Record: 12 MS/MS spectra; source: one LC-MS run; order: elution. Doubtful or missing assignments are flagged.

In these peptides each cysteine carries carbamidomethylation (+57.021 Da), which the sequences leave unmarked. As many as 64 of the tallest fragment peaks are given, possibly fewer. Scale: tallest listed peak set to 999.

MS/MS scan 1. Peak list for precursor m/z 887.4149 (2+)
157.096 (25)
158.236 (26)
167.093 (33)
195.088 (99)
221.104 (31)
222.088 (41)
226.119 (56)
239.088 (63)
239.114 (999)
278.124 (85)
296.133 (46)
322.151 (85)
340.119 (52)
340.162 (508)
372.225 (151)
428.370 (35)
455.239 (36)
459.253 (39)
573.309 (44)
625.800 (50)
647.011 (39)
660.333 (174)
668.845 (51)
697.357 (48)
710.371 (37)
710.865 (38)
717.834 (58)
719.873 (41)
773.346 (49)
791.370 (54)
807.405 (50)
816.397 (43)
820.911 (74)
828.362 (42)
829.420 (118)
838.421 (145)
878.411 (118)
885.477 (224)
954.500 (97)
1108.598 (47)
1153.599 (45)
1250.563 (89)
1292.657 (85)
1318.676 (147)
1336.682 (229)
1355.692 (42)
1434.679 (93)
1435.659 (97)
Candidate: THTPSPTS[Phospho]PKSNSPQK (95%)
PTMs: phosphorylation on S8
Source protein: Adenylyl cyclase-associated protein 2 (Cap2, Q9CYT6)
Species: Mus musculus
Stretches of unproven order: T1-H2, P4-S5, P6-S8, P9-K10, P14-K16
Matched peaks:
* 221.104 = b2-H2O
* 226.119 = internal PQ
* 239.114 = b2
* 322.151 = b3-H2O
* 340.162 = b3
* 372.225 = y3
* 459.253 = y4
* 573.309 = y5
* 625.800 = y11++
* 660.333 = y6
* 668.845 = y13-H3PO4++
* 717.834 = y13++
* 791.370 = b8-H3PO4
* 828.362 = y15-NH3++
* 838.421 = prec-H3PO4++
* 878.411 = prec-H2O++
* 885.477 = y8
* 954.500 = y9-H3PO4
* 1250.563 = y11
* 1336.682 = y13-H3PO4
* 1434.679 = y13

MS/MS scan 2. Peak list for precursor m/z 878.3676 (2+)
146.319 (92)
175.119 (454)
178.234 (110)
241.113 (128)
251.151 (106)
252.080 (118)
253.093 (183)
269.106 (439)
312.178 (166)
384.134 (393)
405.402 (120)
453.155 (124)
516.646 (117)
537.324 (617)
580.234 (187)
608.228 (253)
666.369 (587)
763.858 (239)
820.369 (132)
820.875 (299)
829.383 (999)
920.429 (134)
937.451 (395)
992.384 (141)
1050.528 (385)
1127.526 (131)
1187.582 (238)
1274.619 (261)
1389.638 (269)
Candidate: MHDSHLSS[Phospho]DEPKHR (55%); or MHDSHLS[Phospho]SDEPKHR (40%)
The doubt is over which residue is modified.
Source protein: Excitatory amino acid transporter 2 (Slc1a2, P43006)
Species: Mus musculus
Matched peaks for the leading candidate:
* 175.119 = y1
* 241.113 = a2
* 251.151 = internal HL
* 253.093 = internal HD
* 269.106 = b2
* 312.178 = y2
* 384.134 = b3
* 453.155 = b4-H2O
* 537.324 = y4
* 608.228 = b5
* 666.369 = y5
* 763.858 = y13-H3PO4++
* 829.383 = prec-H3PO4++
* 937.451 = y8-H3PO4
* 992.384 = b9-H3PO4
* 1050.528 = y9-H3PO4
* 1187.582 = y10-H3PO4
* 1274.619 = y11-H3PO4
* 1389.638 = y12-H3PO4

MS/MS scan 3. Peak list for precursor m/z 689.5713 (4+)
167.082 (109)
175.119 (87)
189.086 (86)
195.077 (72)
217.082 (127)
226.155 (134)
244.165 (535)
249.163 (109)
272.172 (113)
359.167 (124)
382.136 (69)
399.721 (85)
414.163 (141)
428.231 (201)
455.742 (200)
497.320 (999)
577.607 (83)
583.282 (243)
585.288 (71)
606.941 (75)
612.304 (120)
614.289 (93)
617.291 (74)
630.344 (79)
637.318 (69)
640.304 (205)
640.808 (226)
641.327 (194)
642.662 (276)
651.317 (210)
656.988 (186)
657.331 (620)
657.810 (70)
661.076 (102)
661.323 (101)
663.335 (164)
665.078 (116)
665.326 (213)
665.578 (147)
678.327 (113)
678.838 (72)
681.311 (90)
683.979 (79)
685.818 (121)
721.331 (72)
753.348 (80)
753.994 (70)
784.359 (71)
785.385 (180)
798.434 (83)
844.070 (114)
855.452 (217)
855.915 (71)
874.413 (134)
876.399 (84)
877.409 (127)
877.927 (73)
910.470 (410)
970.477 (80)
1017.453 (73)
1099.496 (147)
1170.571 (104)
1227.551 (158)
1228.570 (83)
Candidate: KGASREPGEEADKPS[Phospho]PEPGSGDPKPR (90%)
PTMs: phosphorylation on S15
Source protein: Opioid growth factor receptor-like protein 1 (Ogfrl1, Q8VE52)
Species: Mus musculus
Stretches of unproven order: G2-D12, P14-E17, P18-D22, P23-K24
Matched peaks:
* 175.119 = y1
* 249.163 = y4++
* 272.172 = y2
* 414.163 = internal PGSGD
* 455.742 = y9++
* 497.320 = y4
* 612.304 = b6-NH3
* 614.289 = b12++
* 665.078 = prec-H3PO4++++
* 665.326 = prec-H3PO4++++ isotope
* 665.578 = prec-H3PO4++++ 2nd isotope
* 678.327 = b13++
* 874.413 = b17-H3PO4++
* 876.399 = y25+++
* 910.470 = y9
* 1227.551 = b12

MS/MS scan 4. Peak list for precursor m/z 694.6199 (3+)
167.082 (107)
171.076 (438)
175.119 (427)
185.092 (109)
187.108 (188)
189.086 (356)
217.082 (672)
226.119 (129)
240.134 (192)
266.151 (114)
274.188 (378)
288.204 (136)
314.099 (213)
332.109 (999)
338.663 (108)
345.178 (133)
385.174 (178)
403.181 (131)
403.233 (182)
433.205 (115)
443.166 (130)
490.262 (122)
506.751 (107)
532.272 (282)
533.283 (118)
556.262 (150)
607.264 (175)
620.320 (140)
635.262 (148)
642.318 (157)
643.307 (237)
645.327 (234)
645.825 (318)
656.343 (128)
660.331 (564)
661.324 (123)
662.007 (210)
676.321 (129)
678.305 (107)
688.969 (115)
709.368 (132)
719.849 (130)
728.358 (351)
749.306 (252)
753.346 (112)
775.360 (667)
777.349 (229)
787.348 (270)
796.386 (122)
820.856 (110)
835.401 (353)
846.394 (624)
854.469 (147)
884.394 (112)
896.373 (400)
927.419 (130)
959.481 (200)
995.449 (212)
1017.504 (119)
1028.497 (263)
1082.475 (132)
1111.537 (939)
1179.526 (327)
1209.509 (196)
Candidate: TDDVS[Phospho]EKTS[Phospho]LADQEEVR (70%); or TDDVSEKT[Phospho]S[Phospho]LADQEEVR (20%); or TDDVS[Phospho]EKT[Phospho]SLADQEEVR (5%)
The doubt is over which residue is modified.
Source protein: Phospholipid-transporting ATPase IA (Atp8a1, P70704)
Species: Mus musculus
Matched peaks for the leading candidate:
* 175.119 = y1
* 189.086 = a2
* 217.082 = b2
* 274.188 = y2
* 314.099 = b3-H2O
* 332.109 = b3
* 403.233 = y3
* 532.272 = y4
* 642.318 = y5-H2O
* 643.307 = y5-NH3
* 660.331 = y5
* 775.360 = y6
* 777.349 = y13-H3PO4++
* 846.394 = y7
* 884.394 = y15-H3PO4++
* 959.481 = y8
* 1028.497 = y9-H3PO4
* 1209.509 = b11-H3PO4

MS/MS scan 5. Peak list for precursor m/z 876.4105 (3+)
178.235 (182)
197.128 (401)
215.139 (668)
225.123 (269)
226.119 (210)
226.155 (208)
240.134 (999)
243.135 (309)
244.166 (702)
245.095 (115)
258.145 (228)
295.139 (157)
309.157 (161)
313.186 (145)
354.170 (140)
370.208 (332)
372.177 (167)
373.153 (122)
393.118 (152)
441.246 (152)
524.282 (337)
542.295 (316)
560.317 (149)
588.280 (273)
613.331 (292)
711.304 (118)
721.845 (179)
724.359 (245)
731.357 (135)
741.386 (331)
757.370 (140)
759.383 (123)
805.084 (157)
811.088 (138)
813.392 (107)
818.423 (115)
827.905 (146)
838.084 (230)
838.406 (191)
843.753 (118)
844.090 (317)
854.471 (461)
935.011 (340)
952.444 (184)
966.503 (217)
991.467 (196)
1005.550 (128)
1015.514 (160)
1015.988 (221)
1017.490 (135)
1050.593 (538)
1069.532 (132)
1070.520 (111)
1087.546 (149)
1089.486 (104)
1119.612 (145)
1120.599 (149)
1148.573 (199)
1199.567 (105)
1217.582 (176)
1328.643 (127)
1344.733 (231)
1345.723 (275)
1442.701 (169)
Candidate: ELEKPM[Oxidation]QSKPQS[Phospho]PVIQATAGS[Phospho]PK (99%)
PTMs: oxidation on M6, phosphorylation on S12 and phosphorylation on S21
Source protein: Brefeldin A-inhibited guanine nucleotide-exchange protein 2 (Arfgef2, A2A5R2)
Species: Mus musculus
Stretches of unproven order: E1-L2, K4-K9, P10-S12, P13-V14, I15-Q16, A17-S21, P22-K23
Matched peaks:
* 197.128 = internal PV
* 215.139 = a2
* 225.123 = b2-H2O
* 226.119 = internal PQ
* 226.155 = y2-H2O
* 240.134 = internal EK-H2O
* 243.135 = b2
* 244.166 = y2
* 245.095 = internal PM[Oxidation]
* 258.145 = internal EK
* 313.186 = y3-H3PO4
* 354.170 = b3-H2O
* 370.208 = y4-H3PO4
* 372.177 = b3
* 373.153 = internal PM[Oxidation]Q
* 393.118 = internal PQS[Phospho]
* 441.246 = y5-H3PO4
* 542.295 = y6-H3PO4
* 588.280 = internal PM[Oxidation]QSK
* 613.331 = y7-H3PO4
* 711.304 = y7
* 741.386 = y8-H3PO4
* 843.753 = prec-H3PO4+++
* 844.090 = prec-H3PO4+++ isotope
* 854.471 = y9-H3PO4
* 952.444 = y9
* 1050.593 = y11-H3PO4
* 1069.532 = b9-H2O
* 1070.520 = b9-NH3
* 1087.546 = b9
* 1120.599 = b10-CH4SO
* 1148.573 = y11
* 1442.701 = y14-H3PO4

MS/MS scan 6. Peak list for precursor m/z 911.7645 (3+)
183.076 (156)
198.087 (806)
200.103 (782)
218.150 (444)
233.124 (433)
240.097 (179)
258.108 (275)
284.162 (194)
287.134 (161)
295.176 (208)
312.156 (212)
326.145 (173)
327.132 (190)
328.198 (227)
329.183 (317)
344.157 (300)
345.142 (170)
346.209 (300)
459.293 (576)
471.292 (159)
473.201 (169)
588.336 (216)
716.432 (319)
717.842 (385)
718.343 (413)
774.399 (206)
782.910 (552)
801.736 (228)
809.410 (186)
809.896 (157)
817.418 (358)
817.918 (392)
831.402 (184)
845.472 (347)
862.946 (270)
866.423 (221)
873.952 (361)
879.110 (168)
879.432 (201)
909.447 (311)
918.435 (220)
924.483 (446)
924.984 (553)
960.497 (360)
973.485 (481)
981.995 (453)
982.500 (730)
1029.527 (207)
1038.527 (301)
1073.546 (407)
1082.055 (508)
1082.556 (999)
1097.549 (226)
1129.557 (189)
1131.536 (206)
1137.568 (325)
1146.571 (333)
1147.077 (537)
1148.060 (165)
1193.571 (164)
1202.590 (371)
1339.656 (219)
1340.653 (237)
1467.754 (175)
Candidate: GSAQESLDTIS[Phospho]PKNQHDEKELQAK (98%)
PTMs: phosphorylation on S11
Source protein: Microtubule-associated protein 2 (Map2, P20357)
Species: Mus musculus
Stretches of unproven order: G1-Q4, S6-D8, T9-S11, N14-Q15, A23-K24
Matched peaks:
* 198.087 = b3-H2O
* 200.103 = internal AQ
* 218.150 = y2
* 240.097 = internal QE-H2O
* 258.108 = internal QE
* 287.134 = internal SAQ
* 326.145 = b4-H2O
* 327.132 = b4-NH3
* 328.198 = y3-H2O
* 329.183 = y3-NH3
* 344.157 = b4
* 345.142 = internal QES
* 346.209 = y3
* 459.293 = y4
* 473.201 = b5
* 588.336 = y5
* 716.432 = y6
* 774.399 = y13-NH3++
* 782.910 = y13++
* 817.418 = y14-H3PO4++
* 817.918 = y14-H3PO4++ isotope
* 845.472 = y7
* 873.952 = y15-H3PO4++
* 879.110 = prec-H3PO4+++
* 924.483 = y16-H3PO4++
* 924.984 = y16-H3PO4++ isotope
* 960.497 = y8
* 973.485 = y16++
* 981.995 = y17-H3PO4++
* 982.500 = y17-H3PO4++ isotope
* 1082.055 = y19-H3PO4++
* 1082.556 = y19-H3PO4++ isotope
* 1097.549 = y9
* 1146.571 = y20-H3PO4++
* 1147.077 = y20-H3PO4++ isotope
* 1339.656 = y11
* 1340.653 = y11 isotope
* 1467.754 = y12

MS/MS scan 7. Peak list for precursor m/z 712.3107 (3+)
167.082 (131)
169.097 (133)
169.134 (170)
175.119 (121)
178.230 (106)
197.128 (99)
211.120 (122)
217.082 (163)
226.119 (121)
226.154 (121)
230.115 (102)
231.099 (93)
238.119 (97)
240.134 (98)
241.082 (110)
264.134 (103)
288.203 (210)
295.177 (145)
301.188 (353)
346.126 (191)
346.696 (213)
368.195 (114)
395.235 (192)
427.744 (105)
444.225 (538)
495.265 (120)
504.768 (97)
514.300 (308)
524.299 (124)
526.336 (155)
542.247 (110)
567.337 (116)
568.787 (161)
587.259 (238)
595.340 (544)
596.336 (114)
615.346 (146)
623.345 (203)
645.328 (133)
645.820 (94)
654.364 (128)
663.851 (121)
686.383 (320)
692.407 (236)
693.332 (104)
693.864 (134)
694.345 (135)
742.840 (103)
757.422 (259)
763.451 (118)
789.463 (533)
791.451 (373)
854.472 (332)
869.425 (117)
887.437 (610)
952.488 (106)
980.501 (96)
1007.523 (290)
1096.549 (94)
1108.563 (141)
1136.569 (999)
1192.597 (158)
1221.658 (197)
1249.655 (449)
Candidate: GNKS[Phospho]PSPPPDGS[Phospho]PAATPEIR (60%); or GNKSPS[Phospho]PPPDGS[Phospho]PAATPEIR (35%)
The doubt is over which residue is modified.
Source protein: Myc box-dependent-interacting protein 1 (Bin1, O08539)
Species: Mus musculus
Matched peaks for the leading candidate:
* 175.119 = y1
* 288.203 = y2
* 427.744 = y8++
* 514.300 = y4
* 615.346 = y5
* 645.328 = y13-H3PO4++
* 686.383 = y6
* 742.840 = y14++
* 757.422 = y7
* 854.472 = y8
* 1192.597 = y12-H3PO4

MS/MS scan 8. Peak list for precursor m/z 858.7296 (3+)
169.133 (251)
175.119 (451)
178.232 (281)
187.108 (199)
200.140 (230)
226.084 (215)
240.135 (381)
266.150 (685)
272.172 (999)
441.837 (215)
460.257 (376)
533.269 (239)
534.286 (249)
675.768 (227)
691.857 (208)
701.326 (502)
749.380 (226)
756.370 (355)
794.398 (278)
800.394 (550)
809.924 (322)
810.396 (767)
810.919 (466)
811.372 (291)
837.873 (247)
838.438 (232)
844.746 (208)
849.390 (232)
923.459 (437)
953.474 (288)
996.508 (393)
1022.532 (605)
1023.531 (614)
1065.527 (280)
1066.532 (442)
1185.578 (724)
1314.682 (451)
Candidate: AKTDHGAEIVYKS[Phospho]PVVS[Phospho]GDTSPR (75%); or AKTDHGAEIVYKS[Phospho]PVVSGDTS[Phospho]PR (10%)
The doubt is over which residue is modified.
Source protein: Microtubule-associated protein tau (Mapt, P10637)
Species: Mus musculus
Matched peaks for the leading candidate:
* 175.119 = y1
* 200.140 = b2
* 272.172 = y2
* 460.257 = y4
* 691.857 = b13-H3PO4++
* 701.326 = y7-H3PO4
* 800.394 = y8-H3PO4
* 923.459 = b9
* 996.508 = y10-H3PO4
* 1022.532 = b10
* 1023.531 = b10 isotope
* 1185.578 = b11

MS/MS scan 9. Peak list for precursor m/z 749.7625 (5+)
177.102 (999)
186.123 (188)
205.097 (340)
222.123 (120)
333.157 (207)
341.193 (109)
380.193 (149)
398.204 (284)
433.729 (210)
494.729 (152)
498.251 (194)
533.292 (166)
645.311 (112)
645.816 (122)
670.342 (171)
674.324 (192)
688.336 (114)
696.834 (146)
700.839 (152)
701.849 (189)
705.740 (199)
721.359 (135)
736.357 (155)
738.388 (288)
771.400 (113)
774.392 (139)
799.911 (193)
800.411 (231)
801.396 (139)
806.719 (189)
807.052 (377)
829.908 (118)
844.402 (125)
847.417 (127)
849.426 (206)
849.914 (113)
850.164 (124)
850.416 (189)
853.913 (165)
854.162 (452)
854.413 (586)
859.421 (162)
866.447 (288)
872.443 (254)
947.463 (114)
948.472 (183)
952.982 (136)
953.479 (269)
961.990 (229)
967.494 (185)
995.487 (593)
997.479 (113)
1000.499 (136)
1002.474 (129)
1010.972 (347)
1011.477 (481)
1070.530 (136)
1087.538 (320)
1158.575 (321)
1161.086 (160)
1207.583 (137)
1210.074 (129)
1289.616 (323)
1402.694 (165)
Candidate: GFQPSRPTAQQEPDGKPASS[Phospho]PVIMASQTTHKEEK (75%); or GFQPSRPTAQQEPDGKPAS[Phospho]SPVIMASQTTHKEEK (15%)
The doubt is over which residue is modified.
Source protein: Coatomer subunit beta' (Copb2, O55029)
Species: Mus musculus
Matched peaks for the leading candidate:
* 177.102 = a2
* 186.123 = internal GK
* 205.097 = b2
* 333.157 = b3
* 341.193 = internal PSR
* 398.204 = internal PTAQ
* 533.292 = y4
* 645.311 = y11++
* 645.816 = y11++ isotope
* 670.342 = y5
* 674.324 = y18+++
* 701.849 = y12++
* 771.400 = y6
* 799.911 = y14++
* 800.411 = y14++ isotope
* 806.719 = y22+++
* 807.052 = y22+++ isotope
* 853.913 = b16-H2O++
* 854.413 = b8-NH3
* 872.443 = y7
* 961.990 = y18-H3PO4++
* 1000.499 = y8
* 1002.474 = y18-NH3++
* 1010.972 = y18++
* 1011.477 = y18++ isotope
* 1070.530 = b10
* 1087.538 = y9
* 1158.575 = y10
* 1289.616 = y11
* 1402.694 = y12

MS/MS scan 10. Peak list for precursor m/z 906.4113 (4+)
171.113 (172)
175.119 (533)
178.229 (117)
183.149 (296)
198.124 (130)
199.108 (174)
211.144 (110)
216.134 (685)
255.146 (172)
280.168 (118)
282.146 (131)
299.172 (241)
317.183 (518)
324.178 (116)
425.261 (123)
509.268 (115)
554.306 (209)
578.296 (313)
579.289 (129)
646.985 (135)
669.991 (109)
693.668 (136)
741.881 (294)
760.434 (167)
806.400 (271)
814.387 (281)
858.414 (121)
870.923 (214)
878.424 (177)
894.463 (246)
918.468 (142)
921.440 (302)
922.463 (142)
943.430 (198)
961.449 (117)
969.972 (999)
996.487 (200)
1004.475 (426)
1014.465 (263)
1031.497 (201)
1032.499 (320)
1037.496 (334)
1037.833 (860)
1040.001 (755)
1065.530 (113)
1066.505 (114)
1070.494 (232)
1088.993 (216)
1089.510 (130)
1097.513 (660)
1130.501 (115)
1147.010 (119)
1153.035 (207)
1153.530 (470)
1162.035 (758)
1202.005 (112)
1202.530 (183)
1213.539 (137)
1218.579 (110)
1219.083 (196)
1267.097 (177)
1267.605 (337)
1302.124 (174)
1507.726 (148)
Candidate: SKTPPSNLS[Phospho]PIEDAS[Phospho]PTEELRQAAEMEELHR (70%); or SKTPPS[Phospho]NLSPIEDAS[Phospho]PTEELRQAAEMEELHR (30%)
The doubt is over which residue is modified.
Source protein: Protein bassoon (Bsn, O88737)
Species: Mus musculus
Matched peaks for the leading candidate:
* 175.119 = y1
* 183.149 = internal PI-CO
* 198.124 = b2-H2O
* 199.108 = b2-NH3
* 211.144 = internal PI
* 216.134 = b2
* 282.146 = internal PPS
* 299.172 = b3-H2O
* 317.183 = b3
* 425.261 = y3
* 554.306 = y4
* 646.985 = y16+++
* 741.881 = y12++
* 806.400 = y13++
* 814.387 = y6
* 870.923 = y14++
* 894.463 = b9-H3PO4
* 921.440 = y15++
* 943.430 = y7
* 961.449 = y16-NH3++
* 969.972 = y16++
* 1004.475 = y17-H3PO4++
* 1014.465 = y8
* 1040.001 = y18-H3PO4++
* 1088.993 = y18++
* 1089.510 = b10
* 1097.513 = y19-H3PO4++
* 1162.035 = y20-H3PO4++
* 1202.005 = y20-H2O++
* 1202.530 = y20-NH3++
* 1218.579 = y21-H3PO4++
* 1219.083 = y21-H3PO4++ isotope
* 1267.097 = y22-H3PO4++
* 1267.605 = y22-H3PO4++ isotope

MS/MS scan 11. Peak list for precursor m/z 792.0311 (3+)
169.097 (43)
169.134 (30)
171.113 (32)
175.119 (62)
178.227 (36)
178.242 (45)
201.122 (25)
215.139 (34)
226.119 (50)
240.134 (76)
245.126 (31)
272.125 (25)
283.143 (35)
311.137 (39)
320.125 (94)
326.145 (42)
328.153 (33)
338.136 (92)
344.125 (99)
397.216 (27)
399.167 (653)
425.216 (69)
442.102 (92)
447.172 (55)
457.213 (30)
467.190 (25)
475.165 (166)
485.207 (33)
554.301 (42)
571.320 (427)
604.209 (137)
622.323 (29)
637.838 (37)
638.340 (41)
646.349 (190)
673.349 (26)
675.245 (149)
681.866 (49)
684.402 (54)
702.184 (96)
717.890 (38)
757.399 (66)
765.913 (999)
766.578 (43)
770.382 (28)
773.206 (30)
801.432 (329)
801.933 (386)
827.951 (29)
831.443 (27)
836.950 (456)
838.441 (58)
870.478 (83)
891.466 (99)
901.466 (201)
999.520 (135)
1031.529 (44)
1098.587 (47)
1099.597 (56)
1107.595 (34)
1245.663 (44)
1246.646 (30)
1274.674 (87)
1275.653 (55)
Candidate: [Gln->pyro-Glu]-QYS[Phospho]MEAAPAAPFRPSQGFLSR (90%)
PTMs: cyclisation to pyroglutamate on the N-terminus and phosphorylation on S3
Source protein: Ras/Rap GTPase-activating protein SynGAP (Syngap1, F6SEU4)
Species: Mus musculus
Stretches of unproven order: Q1-S3, P8-A9, P11-R13, P14-S20
Matched peaks:
* 169.097 = internal AP
* 175.119 = y1
* 201.122 = internal LS
* 240.134 = internal AAP
* 245.126 = y2-NH3
* 272.125 = internal EAA
* 344.125 = b3-H3PO4
* 442.102 = b3
* 475.165 = b4-H3PO4
* 604.209 = b5-H3PO4
* 637.838 = y11-NH3++
* 638.340 = y11-NH3++ isotope
* 646.349 = y11++
* 673.349 = y12-NH3++
* 675.245 = b6-H3PO4
* 681.866 = y12++
* 702.184 = b5
* 757.399 = y14-NH3++
* 765.913 = y14++
* 801.432 = y15++
* 801.933 = y15++ isotope
* 827.951 = y16-H2O++
* 836.950 = y16++
* 891.466 = y8
* 901.466 = y17++
* 1274.674 = y11-NH3

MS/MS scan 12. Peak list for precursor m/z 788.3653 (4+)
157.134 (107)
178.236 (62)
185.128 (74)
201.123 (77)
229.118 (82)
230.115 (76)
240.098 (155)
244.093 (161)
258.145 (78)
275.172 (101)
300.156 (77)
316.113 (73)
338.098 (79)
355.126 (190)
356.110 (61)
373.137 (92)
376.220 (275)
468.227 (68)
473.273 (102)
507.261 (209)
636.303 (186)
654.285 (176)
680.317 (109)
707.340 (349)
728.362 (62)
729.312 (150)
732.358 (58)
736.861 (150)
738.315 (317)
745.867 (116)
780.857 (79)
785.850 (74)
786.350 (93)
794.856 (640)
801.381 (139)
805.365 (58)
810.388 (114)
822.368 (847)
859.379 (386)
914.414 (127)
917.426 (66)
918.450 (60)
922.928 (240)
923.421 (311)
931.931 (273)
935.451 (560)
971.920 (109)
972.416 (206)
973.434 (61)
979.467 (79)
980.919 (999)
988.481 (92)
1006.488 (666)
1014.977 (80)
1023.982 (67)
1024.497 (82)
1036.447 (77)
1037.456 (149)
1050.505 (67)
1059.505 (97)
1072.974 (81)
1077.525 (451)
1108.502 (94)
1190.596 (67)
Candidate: KKSEPSS[Phospho]PDHGSSAIEQDLAALDAEMTQK (60%); or KKSEPS[Phospho]SPDHGSSAIEQDLAALDAEMTQK (20%); or KKSEPSSPDHGS[Phospho]SAIEQDLAALDAEMTQK (10%); or KKSEPSSPDHGSS[Phospho]AIEQDLAALDAEMTQK (5%)
The doubt is over which residue is modified.
Matched peaks for the leading candidate:
* 157.134 = internal AI-CO
* 185.128 = internal AI
* 201.123 = internal DL-CO
* 229.118 = internal DL
* 230.115 = internal TQ
* 244.093 = internal QD
* 258.145 = y2-NH3
* 275.172 = y2
* 300.156 = internal DLA
* 316.113 = internal DAE
* 355.126 = internal EQD-H2O
* 373.137 = internal EQD
* 376.220 = y3
* 468.227 = y8++
* 473.273 = b4
* 507.261 = y4
* 636.303 = y5
* 654.285 = b18+++
* 707.340 = y6
* 729.312 = b14-H2O++
* 738.315 = b14++
* 745.867 = b15-H3PO4++
* 785.850 = b15-H2O++
* 786.350 = b15-NH3++
* 794.856 = b15++
* 810.388 = b16-H3PO4++
* 822.368 = y7
* 859.379 = b16++
* 931.931 = b18-H3PO4++
* 935.451 = y8
* 971.920 = b18-H2O++
* 972.416 = b18-NH3++
* 980.919 = b18++
* 988.481 = y9-H2O
* 1006.488 = y9
* 1023.982 = b20-H3PO4++
* 1036.447 = b9
* 1037.456 = b19++
* 1059.505 = y10-H2O
* 1072.974 = b20++
* 1077.525 = y10
* 1108.502 = b21++

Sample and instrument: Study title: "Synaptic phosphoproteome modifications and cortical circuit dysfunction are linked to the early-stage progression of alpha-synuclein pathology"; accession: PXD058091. The analysed material came from Mus musculus. Sample details: strain: C57; material: sensorimotor cortex homogenate; treatment: monomeric alpha-synuclein (control); time: 3 months post-injection; extract: phosphopeptide enrichment (PolyMAC). Enzyme: trypsin. Spectra from Orbitrap Fusion Lumos, fragmentation method HCD.